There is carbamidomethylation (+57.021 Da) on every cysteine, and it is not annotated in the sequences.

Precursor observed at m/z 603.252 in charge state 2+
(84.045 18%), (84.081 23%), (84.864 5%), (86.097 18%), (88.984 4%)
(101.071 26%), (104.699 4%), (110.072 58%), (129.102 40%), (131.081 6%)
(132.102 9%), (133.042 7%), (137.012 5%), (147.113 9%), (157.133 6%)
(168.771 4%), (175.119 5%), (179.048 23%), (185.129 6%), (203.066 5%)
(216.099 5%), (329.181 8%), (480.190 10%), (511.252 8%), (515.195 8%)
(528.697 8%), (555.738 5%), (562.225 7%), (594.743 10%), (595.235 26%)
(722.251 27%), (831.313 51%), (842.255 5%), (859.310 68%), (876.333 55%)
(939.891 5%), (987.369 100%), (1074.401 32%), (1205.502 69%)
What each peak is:
84.045 immonium Q-NH3
86.097 immonium L/I
101.071 immonium Q
110.072 immonium H
132.102 y1
133.042 immonium C(cam)
216.099 internal-QS
329.181 y3-H2O
528.697 b8-H2O++
562.225 b4
594.743 parent-NH3++
722.251 b5
831.313 a6
859.310 b6
987.369 b7
1074.401 b8
1205.502 parent
Candidate: RCNMCHQSL
Conf.: 0.99
Molecular formula: C45H76N18O15S3
Intensity explained: 66%
From protein: LIM zinc-binding domain-containing protein (NEMVEDRAFT_v1g127058, A7SQ31)
Observed mass: 1204.489 Da
Specificity: one end was not made by the enzyme

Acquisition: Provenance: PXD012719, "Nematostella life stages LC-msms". Source organism: Nematostella vectensis. The sample was digested using trypsin. The instrument in this experiment was Q Exactive. Fragment m/z values are singly charged equivalents where a charge could be assigned, and as recorded otherwise.